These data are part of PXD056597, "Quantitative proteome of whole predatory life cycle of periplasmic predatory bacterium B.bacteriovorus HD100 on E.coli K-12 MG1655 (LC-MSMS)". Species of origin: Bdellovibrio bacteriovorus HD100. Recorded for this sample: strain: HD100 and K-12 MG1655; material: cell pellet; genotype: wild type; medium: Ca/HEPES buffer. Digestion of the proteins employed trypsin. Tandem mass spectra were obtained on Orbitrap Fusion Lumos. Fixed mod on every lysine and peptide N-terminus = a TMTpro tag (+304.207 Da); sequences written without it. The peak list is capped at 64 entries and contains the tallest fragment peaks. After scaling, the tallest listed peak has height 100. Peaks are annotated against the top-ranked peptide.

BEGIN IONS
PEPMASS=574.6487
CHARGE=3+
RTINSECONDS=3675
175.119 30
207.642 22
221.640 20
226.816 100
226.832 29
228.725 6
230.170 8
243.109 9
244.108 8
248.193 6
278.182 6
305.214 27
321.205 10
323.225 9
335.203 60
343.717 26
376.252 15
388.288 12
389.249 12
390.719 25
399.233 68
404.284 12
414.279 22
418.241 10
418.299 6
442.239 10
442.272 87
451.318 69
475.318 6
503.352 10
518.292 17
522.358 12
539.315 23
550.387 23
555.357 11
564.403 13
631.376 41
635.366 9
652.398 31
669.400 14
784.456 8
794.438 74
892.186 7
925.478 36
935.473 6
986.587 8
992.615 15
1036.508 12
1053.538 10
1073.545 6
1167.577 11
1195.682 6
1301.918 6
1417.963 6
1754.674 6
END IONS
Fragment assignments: 175.119 = y1, 389.249 = y3, 518.292 = y4, 631.376 = y5, 794.438 = y6, 925.478 = y7, 1053.538 = y8, 1167.577 = y9, 442.272 = b1, 221.640 = b1²⁺, 555.357 = b2, 278.182 = b2²⁺, 669.400 = b3, 335.203 = b3²⁺, 399.233 = b4²⁺, 1036.508 = y8-NH3, 390.719 = b4-NH3²⁺, 1073.545 = b6-H2O, 414.279 = a1, 243.109 = int. NQ, 305.214 = tag ion
Candidates, best first: {"HLNQMYIETLR": "99%"}
Mods: only the fixed ones
Chemical formula: C70[13C]7H125N19[15N]2O21S
Calculated monoisotopic mass: 1720.9255 Da
Precursor error: -0.7 ppm
Intensity explained: 52%
Source protein: Glycerophosphoryl diester phosphodiesterase membrane domain-containing protein (Bd1781, Q6MM63)
Position in protein: 93-103
Taxon: Bdellovibrio bacteriovorus
Neutral mass: 1720.924 Da
Order not fixed by the main ion series: T9-L10